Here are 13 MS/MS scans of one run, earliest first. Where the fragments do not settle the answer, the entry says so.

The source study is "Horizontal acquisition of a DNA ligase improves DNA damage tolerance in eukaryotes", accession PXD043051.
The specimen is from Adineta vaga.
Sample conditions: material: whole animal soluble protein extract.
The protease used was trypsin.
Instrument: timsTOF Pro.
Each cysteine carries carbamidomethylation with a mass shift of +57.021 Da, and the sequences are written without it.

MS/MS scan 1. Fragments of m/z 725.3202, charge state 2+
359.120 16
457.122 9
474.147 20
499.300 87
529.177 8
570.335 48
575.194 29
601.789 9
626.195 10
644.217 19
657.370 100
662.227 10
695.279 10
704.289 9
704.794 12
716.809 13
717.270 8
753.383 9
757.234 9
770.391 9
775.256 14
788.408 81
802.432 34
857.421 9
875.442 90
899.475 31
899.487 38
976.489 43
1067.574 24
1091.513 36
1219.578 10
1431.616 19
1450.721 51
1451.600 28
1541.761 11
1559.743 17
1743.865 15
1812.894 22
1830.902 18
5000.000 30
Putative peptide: DDQDTSMSAPVQR, almost certain
Share of listed intensity explained: 60%
Assignments: 499.300 y4 | 570.335 y5 | 657.370 y6 | 788.408 y7 | 875.442 y8 | 976.489 y9 | 1091.513 y10 | 1219.578 y11 | 359.120 b3 | 474.147 b4 | 575.194 b5 | 662.227 b6 | 770.391 y7-H2O | 457.122 b4-NH3 | 644.217 b6-H2O | 775.256 b7-H2O | 716.809 parent-NH3²⁺

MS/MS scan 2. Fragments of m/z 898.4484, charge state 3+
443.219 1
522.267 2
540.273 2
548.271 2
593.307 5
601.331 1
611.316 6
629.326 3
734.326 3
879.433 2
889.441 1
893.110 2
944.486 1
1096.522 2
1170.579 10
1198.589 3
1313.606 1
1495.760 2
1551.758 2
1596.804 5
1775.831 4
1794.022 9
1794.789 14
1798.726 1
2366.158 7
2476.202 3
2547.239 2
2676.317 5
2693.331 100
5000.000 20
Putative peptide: IVDPYRAEHVSIDTPSHSANTANAK, highly likely
Share of listed intensity explained: 57%
Assignments: 1198.589 y12 | 1313.606 y13 | 2366.158 y22 | 944.486 b8 | 1495.760 b13 | 1596.804 b14 | 2476.202 b23 | 2547.239 b24 | 540.273 y11-H2O²⁺ | 2693.331 parent

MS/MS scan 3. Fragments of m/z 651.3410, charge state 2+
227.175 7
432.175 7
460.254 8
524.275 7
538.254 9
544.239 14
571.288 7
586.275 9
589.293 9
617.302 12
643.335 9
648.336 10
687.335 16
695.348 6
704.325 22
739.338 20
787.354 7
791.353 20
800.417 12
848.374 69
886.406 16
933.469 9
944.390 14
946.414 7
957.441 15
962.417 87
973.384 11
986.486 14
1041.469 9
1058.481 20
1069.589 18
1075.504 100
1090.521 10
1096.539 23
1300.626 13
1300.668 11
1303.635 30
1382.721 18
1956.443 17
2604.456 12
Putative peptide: LILNGSDEVADR, almost certain
Share of listed intensity explained: 49%
Assignments: 460.254 y4 | 589.293 y5 | 704.325 y6 | 791.353 y7 | 848.374 y8 | 962.417 y9 | 1075.504 y10 | 538.254 y10²⁺ | 227.175 b2 | 571.288 y5-H2O | 1058.481 y10-NH3

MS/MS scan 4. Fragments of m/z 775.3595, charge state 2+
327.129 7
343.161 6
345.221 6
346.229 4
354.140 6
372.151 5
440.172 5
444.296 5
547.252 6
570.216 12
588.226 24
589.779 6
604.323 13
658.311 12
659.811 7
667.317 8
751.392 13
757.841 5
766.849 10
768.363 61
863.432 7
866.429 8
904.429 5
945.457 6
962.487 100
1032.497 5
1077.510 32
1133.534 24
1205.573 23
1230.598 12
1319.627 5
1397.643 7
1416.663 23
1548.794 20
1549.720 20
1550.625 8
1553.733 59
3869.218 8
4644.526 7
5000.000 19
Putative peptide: DTQQDPNFCVVAR, almost certain
Share of listed intensity explained: 48%
Assignments: 345.221 y3 | 444.296 y4 | 604.323 y5 | 751.392 y6 | 962.487 y8 | 1077.510 y9 | 1205.573 y10 | 667.317 y11²⁺ | 588.226 b5 | 945.457 y8-NH3 | 658.311 y11-H2O²⁺ | 1416.663 y12-H2O | 327.129 b3-H2O | 570.216 b5-H2O | 766.849 parent-NH3²⁺ | 372.151 QQD internal

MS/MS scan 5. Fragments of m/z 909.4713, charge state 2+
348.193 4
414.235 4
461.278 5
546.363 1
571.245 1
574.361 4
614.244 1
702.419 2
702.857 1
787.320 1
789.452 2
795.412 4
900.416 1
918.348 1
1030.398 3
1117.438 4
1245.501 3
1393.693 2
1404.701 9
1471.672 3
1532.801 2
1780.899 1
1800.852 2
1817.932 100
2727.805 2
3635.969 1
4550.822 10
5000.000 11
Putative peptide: VEGKPADVSCLLTETAK, about even
Assignments: 1404.701 y13 | 702.857 y13²⁺ | 1532.801 y14 | 795.412 y15²⁺ | 414.235 b4 | 1817.932 parent

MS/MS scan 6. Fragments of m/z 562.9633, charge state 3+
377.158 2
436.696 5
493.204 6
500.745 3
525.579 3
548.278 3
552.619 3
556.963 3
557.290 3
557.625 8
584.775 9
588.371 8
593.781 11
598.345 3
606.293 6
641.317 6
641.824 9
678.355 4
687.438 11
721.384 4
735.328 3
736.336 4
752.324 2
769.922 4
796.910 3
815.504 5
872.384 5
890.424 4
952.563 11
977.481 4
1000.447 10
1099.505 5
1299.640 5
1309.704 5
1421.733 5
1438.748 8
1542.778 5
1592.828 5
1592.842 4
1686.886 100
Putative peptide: TVEEFEHQVSLLQK, highly likely
Share of listed intensity explained: 70%
Assignments: 588.371 y5 | 687.438 y6 | 815.504 y7 | 952.563 y8 | 606.293 b5 | 735.328 b6 | 872.384 b7 | 436.696 b7²⁺ | 1000.447 b8 | 1099.505 b9 | 593.781 b10²⁺ | 1299.640 b11 | 584.775 b10-H2O²⁺ | 641.317 b11-H2O²⁺ | 556.963 parent-H2O³⁺ | 557.290 parent-NH3³⁺ | 1686.886 parent | 641.824 b11-H2O²⁺ M+1

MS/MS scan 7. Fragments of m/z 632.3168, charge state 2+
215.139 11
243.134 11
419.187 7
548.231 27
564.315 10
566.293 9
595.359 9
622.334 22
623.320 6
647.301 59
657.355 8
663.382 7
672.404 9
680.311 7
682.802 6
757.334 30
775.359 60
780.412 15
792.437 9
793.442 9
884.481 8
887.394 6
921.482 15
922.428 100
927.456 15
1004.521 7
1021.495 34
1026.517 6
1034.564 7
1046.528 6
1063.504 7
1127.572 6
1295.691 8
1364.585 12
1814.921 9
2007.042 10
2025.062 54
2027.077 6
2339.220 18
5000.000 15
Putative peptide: ELVFQVEEDR, almost certain
Share of listed intensity explained: 45%
Assignments: 419.187 y3 | 548.231 y4 | 647.301 y5 | 775.359 y6 | 922.428 y7 | 1021.495 y8 | 243.134 b2 | 215.139 a2
Probable second peptide in the scan: VEIEGIVYANR/2 at m/z 631.84, with 622.334 y5 | 792.437 y7 | 921.482 y8 | 1034.564 y9

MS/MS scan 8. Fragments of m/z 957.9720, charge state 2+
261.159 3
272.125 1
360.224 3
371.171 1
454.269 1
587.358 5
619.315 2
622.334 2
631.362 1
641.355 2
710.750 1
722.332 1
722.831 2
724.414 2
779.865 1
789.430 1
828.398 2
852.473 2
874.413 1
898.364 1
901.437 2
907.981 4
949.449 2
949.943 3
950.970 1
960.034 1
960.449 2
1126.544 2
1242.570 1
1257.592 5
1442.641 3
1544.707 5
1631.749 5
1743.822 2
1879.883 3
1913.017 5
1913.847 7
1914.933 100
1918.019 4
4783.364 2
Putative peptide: LGLSTWMCNQHNIVNK, almost certain
Share of listed intensity explained: 74%
Assignments: 261.159 y2 | 360.224 y3 | 587.358 y5 | 724.414 y6 | 852.473 y7 | 1126.544 y9 | 1257.592 y10 | 722.332 y11²⁺ | 1544.707 y12 | 1631.749 y13 | 901.437 y15²⁺ | 1442.641 b12 | 454.269 b5-H2O | 949.449 parent-NH3²⁺ | 1914.933 parent | 722.831 y11²⁺ M+1 | 949.943 parent-NH3²⁺ M+1

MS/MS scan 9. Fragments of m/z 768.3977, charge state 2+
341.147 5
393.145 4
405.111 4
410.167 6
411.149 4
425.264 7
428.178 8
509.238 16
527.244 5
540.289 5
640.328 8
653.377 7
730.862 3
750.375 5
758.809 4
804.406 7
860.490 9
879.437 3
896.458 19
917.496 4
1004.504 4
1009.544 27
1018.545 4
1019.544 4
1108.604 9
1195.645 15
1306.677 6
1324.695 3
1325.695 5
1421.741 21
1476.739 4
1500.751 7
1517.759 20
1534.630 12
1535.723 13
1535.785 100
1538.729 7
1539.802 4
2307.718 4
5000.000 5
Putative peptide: NPESVLQDIDIHR, almost certain
Share of listed intensity explained: 70%
Assignments: 425.264 y3 | 540.289 y4 | 653.377 y5 | 896.458 y7 | 1009.544 y8 | 1108.604 y9 | 1195.645 y10 | 1324.695 y11 | 1421.741 y12 | 341.147 b3 | 428.178 b4 | 527.244 b5 | 640.328 b6 | 879.437 y7-NH3 | 1306.677 y11-H2O | 410.167 b4-H2O | 411.149 b4-NH3 | 509.238 b5-H2O | 750.375 b7-H2O | 1535.785 parent | 1325.695 y11 M+1

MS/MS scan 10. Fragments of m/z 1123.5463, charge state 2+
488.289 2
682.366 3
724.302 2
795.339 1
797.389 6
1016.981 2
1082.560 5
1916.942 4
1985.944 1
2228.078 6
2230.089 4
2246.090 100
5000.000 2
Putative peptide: LTDFSCAQQIATIDGHNINK, highly likely
Share of listed intensity explained: 90%
Assignments: 488.289 y4 | 682.366 y6 | 797.389 y7 | 1082.560 y10 | 1916.942 y17 | 724.302 b6 | 795.339 b7 | 1985.944 b18 | 2246.090 parent

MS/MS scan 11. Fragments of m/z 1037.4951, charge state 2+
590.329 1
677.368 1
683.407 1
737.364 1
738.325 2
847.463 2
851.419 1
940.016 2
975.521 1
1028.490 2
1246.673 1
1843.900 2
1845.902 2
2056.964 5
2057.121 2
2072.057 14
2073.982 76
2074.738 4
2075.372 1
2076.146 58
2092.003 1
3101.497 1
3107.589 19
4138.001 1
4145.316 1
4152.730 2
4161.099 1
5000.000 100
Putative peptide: (+42.01)-MEANHLLHSGYFNETLR, about even
Assignments: 738.325 b6 | 851.419 b7 | 1028.490 parent-H2O²⁺ | 2073.982 parent

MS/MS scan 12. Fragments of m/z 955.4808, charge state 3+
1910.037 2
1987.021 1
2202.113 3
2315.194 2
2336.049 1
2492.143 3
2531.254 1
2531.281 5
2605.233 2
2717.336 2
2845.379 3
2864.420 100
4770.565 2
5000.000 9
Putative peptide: FWSEITNHQFCFGRPQLEVDLIK, highly likely
Share of listed intensity explained: 87%
Assignments: 1987.021 y16 | 2202.113 y18 | 2315.194 y19 | 2531.281 y21 | 2717.336 y22 | 2492.143 b20 | 2605.233 b21 | 2864.420 parent

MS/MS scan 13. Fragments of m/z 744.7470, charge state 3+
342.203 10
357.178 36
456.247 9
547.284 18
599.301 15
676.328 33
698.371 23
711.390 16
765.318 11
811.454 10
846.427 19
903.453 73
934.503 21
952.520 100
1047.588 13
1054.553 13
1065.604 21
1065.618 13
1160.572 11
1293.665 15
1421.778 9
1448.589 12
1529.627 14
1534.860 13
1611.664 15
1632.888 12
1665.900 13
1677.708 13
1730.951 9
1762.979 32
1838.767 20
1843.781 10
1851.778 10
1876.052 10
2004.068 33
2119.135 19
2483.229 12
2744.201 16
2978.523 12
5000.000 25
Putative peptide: INELVEIQDILPESILHTR, highly likely
Share of listed intensity explained: 43%
Assignments: 952.520 y8 | 1065.604 y9 | 1421.778 y12 | 711.390 y12²⁺ | 1534.860 y13 | 1762.979 y15 | 1876.052 y16 | 2119.135 y18 | 357.178 b3 | 698.371 b6 | 811.454 b7 | 934.503 y8-H2O | 1047.588 y9-H2O | 342.203 ELV internal | 456.247 NELV internal